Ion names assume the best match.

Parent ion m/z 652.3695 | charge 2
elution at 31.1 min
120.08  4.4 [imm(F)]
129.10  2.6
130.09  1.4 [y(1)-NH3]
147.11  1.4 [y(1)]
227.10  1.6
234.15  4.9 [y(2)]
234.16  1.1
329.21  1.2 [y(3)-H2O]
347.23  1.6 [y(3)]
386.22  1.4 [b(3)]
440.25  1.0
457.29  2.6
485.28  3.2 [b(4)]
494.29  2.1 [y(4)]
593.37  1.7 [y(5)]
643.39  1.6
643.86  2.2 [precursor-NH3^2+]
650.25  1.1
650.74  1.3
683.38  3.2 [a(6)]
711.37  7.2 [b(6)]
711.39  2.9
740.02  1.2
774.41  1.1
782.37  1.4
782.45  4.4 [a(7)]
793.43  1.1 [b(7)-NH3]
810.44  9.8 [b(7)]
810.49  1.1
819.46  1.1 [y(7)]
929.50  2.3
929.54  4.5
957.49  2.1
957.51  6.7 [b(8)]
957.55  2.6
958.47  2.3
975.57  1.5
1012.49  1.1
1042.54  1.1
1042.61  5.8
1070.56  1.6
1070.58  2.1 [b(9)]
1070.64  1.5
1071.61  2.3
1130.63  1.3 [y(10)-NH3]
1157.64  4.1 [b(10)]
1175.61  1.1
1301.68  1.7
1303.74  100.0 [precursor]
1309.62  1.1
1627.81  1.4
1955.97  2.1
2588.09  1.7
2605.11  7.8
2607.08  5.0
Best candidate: RTQVPEVFLSK (0.99)
Modified residues: none
Molecular formula: C59H98N16O17
Theoretical neutral mass: 1302.7296 Da
Precursor mass error: -3.9 ppm
Intensity explained: 70%
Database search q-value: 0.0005
Protein's organism: Mus musculus
Order not fixed by the main ion series: R1-Q3, P5-E6

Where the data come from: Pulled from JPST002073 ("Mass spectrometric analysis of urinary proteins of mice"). The origin of the sample is Mus musculus. Enzymatic digestion was performed using trypsin. Instrument = TripleTOF 5600.